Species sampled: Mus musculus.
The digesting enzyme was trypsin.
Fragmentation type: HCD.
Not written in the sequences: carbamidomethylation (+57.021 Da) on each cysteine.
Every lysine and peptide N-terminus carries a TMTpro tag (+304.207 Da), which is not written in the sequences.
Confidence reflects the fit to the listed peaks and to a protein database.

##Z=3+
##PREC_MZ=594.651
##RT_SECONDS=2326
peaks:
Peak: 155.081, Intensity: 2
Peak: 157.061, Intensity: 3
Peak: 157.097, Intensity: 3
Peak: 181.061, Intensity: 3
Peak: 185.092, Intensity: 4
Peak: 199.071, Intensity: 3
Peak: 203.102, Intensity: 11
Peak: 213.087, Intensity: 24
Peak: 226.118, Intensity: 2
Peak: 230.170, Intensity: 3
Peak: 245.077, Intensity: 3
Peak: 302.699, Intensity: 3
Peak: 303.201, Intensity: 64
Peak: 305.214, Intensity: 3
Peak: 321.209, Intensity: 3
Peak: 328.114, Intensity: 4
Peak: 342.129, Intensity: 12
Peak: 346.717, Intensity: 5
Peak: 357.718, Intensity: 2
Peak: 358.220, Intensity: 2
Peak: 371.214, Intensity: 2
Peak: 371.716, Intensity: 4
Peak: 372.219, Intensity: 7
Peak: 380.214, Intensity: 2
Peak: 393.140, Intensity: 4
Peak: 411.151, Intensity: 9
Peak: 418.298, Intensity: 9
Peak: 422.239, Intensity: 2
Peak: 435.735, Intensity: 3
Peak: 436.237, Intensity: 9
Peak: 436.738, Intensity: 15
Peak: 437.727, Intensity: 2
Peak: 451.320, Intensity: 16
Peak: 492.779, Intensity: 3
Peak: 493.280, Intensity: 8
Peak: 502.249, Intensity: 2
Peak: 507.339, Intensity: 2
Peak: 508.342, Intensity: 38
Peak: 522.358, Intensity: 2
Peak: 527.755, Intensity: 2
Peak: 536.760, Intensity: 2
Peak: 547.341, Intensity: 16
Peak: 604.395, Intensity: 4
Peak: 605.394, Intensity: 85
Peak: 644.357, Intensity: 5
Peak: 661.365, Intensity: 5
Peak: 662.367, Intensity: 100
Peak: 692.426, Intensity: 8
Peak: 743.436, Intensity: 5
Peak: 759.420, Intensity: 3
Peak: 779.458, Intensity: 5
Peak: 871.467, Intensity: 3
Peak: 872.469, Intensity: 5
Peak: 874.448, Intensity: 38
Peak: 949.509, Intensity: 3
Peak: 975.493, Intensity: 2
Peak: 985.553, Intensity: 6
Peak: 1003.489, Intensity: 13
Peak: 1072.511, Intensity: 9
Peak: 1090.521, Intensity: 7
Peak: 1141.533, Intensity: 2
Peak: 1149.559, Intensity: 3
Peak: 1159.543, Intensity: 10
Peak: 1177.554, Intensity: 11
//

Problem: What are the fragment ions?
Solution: y1 = 451.32; y2 = 508.34; y3 = 605.39; y3(2+) = 303.20; y4 = 692.43; y4(2+) = 346.72; y5 = 779.46; b1 = 418.30; b2 = 547.34; b3 = 662.37; b4 = 759.42; b5 = 874.45; b6 = 1003.49; b7 = 1090.52; b8 = 1177.55; b3-18 = 644.36; b7-18 = 1072.51; b8-18 = 1159.54; a6 = 975.49; a8 = 1149.56; internal-PG = 155.08; internal-SP-28 = 157.10; internal-SP = 185.09; internal-DP = 213.09; internal-ED = 245.08; internal-DPD = 328.11; internal-EDP = 342.13; tag ion = 305.21

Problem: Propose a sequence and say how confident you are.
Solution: LEDPDESSPGK
Reliability: almost certain

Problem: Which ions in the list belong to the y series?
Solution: y1, y2, y3, y4 and y5.

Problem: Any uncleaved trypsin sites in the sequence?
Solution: The peptide contains none.

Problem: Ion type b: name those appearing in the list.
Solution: b1, b2, b3, b4, b5, b6, b7 and b8.

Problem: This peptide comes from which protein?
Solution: Raftlin-2 (Rftn2, Q8CHX7), residues 8 to 18.